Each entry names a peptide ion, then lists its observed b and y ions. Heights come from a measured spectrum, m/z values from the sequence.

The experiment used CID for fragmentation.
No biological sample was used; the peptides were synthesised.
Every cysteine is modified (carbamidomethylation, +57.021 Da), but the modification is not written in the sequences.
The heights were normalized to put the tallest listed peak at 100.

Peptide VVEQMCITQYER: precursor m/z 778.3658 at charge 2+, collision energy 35
1) 304.162 / 10% <y2>
2) 328.187 / 4% <b3>
3) 456.245 / 8% <b4>
4) 467.225 / 50% <y3>
5) 485.227 / 2% <y7^2+>
6) 550.747 / 4% <y8^2+>
7) 587.286 / 22% <b5>
8) 595.283 / 38% <y4>
9) 614.776 / 14% <y9^2+>
10) 679.297 / 42% <y10^2+>
11) 696.331 / 100% <y5>
12) 728.832 / 6% <y11^2+>
13) 747.316 / 14% <b6>
14) 809.415 / 30% <y6>
15) 860.400 / 31% <b7>
16) 961.448 / 13% <b8>
17) 969.446 / 84% <y7>
18) 1089.507 / 21% <b9>
19) 1100.486 / 44% <y8>
20) 1228.545 / 20% <y9>
21) 1252.570 / 12% <b10>
22) 1357.588 / 16% <y10>
23) 1381.613 / 10% <b11>

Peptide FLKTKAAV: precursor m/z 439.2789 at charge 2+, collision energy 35
1) 189.123 / 5% <y2>
2) 260.160 / 2% <y3>
3) 261.160 / 22% <b2>
4) 309.203 / 25% <y6^2+>
5) 345.221 / 4% <b6^2+>
6) 365.745 / 15% <y7^2+>
7) 380.739 / 31% <b7^2+>
8) 388.255 / 5% <y4>
9) 389.255 / 27% <b3>
10) 489.303 / 38% <y5>
11) 490.302 / 12% <b4>
12) 617.398 / 100% <y6>
13) 618.397 / 32% <b5>
14) 689.434 / 7% <b6>
15) 730.482 / 7% <y7>
16) 760.472 / 5% <b7>

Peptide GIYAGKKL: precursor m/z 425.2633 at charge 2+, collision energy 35
1) 132.102 / 3% <y1>
2) 171.113 / 10% <b2>
3) 223.160 / 1% <y4^2+>
4) 260.197 / 7% <y2>
5) 334.176 / 15% <b3>
6) 340.211 / 100% <y6^2+>
7) 359.716 / 2% <b7^2+>
8) 388.292 / 4% <y3>
9) 396.753 / 17% <y7^2+>
10) 405.213 / 9% <b4>
11) 445.313 / 21% <y4>
12) 462.235 / 3% <b5>
13) 516.350 / 32% <y5>
14) 590.330 / 3% <b6>
15) 679.414 / 55% <y6>
16) 718.425 / 9% <b7>

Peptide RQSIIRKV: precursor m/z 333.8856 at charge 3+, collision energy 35
1) 118.086 / 7% <y1>
2) 186.603 / 15% <b3^2+>
3) 258.187 / 19% <y4^2+>
4) 285.167 / 30% <b2>
5) 314.729 / 15% <y5^2+>
6) 372.199 / 70% <b3>
7) 377.738 / 15% <b6^2+>
8) 402.282 / 26% <y3>
9) 441.785 / 74% <b7^2+>
10) 485.283 / 26% <b4>
11) 515.366 / 100% <y4>

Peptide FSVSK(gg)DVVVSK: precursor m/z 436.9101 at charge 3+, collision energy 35
1) 147.113 / 8% <y1>
2) 216.644 / 27% <y4^2+>
3) 234.145 / 59% <y2>
4) 235.108 / 36% <b2>
5) 266.179 / 5% <y5^2+>
6) 323.692 / 21% <y6^2+>
7) 332.177 / 12% <b5^2+>
8) 333.213 / 100% <y3>
9) 334.176 / 22% <b3>
10) 389.690 / 39% <b6^2+>
11) 421.208 / 29% <b4>
12) 432.282 / 66% <y4>
13) 444.761 / 14% <y7^2+>
14) 488.277 / 83% <y8^2+>
15) 531.350 / 32% <y5>
16) 537.811 / 83% <y9^2+>
17) 538.293 / 53% <b9^2+>
18) 581.327 / 53% <y10^2+>
19) 646.377 / 31% <y6>
20) 663.346 / 11% <b5>
21) 778.373 / 17% <b6>
22) 877.441 / 11% <b7>
23) 976.510 / 3% <b8>

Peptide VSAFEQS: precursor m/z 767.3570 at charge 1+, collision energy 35
1) 234.108 / 2% <y2>
2) 258.145 / 2% <b3>
3) 363.151 / 7% <y3>
4) 405.213 / 7% <b4>
5) 510.219 / 11% <y4>
6) 534.256 / 35% <b5>
7) 581.257 / 13% <y5>
8) 662.314 / 100% <b6>
9) 668.289 / 7% <y6>

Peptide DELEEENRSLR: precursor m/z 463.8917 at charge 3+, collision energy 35
1) 245.077 / 17% <b2>
2) 323.193 / 2% <y5^2+>
3) 358.161 / 4% <b3>
4) 387.714 / 2% <y6^2+>
5) 452.236 / 21% <y7^2+>
6) 487.203 / 1% <b4>
7) 508.220 / 2% <b8^2+>
8) 516.757 / 39% <y8^2+>
9) 573.299 / 100% <y9^2+>

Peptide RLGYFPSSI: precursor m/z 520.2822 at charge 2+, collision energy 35
1) 219.134 / 13% <y2>
2) 270.192 / 1% <b2>
3) 367.703 / 8% <b6^2+>
4) 403.219 / 75% <y4>
5) 411.219 / 2% <b7^2+>
6) 454.735 / 12% <b8^2+>
7) 490.277 / 24% <b4>
8) 550.287 / 21% <y5>
9) 637.346 / 100% <b5>
10) 734.398 / 1% <b6>
11) 821.430 / 28% <b7>
12) 908.462 / 26% <b8>

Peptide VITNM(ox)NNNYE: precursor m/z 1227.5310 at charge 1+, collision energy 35
1) 575.286 / 3% <b5>
2) 653.253 / 8% <y5>
3) 689.329 / 5% <b6>
4) 800.288 / 10% <y6>
5) 803.372 / 5% <b7>
6) 914.331 / 20% <y7>
7) 917.415 / 25% <b8>
8) 1015.379 / 49% <y8>
9) 1080.478 / 100% <b9>
10) 1128.463 / 8% <y9>

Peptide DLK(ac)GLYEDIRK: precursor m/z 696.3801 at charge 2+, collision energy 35
1) 229.118 / 2% <b2>
2) 303.214 / 6% <y2>
3) 399.224 / 31% <b3>
4) 416.298 / 29% <y3>
5) 456.245 / 13% <b4>
6) 468.761 / 1% <y7^2+>
7) 488.735 / 5% <b8^2+>
8) 497.272 / 2% <y8^2+>
9) 531.325 / 12% <y4>
10) 545.277 / 1% <b9^2+>
11) 569.329 / 12% <b5>
12) 582.325 / 80% <y9^2+>
13) 623.327 / 2% <b10^2+>
14) 638.867 / 48% <y10^2+>
15) 660.367 / 20% <y5>
16) 732.393 / 5% <b6>
17) 823.431 / 49% <y6>
18) 861.435 / 5% <b7>
19) 936.515 / 13% <y7>
20) 976.462 / 10% <b8>
21) 993.536 / 100% <y8>
22) 1089.546 / 2% <b9>
23) 1163.642 / 7% <y9>
24) 1245.647 / 14% <b10>

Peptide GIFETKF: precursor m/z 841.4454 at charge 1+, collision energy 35
1) 294.181 / 18% <y2>
2) 318.181 / 12% <b3>
3) 395.229 / 39% <y3>
4) 447.224 / 19% <b4>
5) 524.271 / 11% <y4>
6) 548.271 / 100% <b5>
7) 671.340 / 35% <y5>
8) 676.366 / 35% <b6>
9) 784.424 / 2% <y6>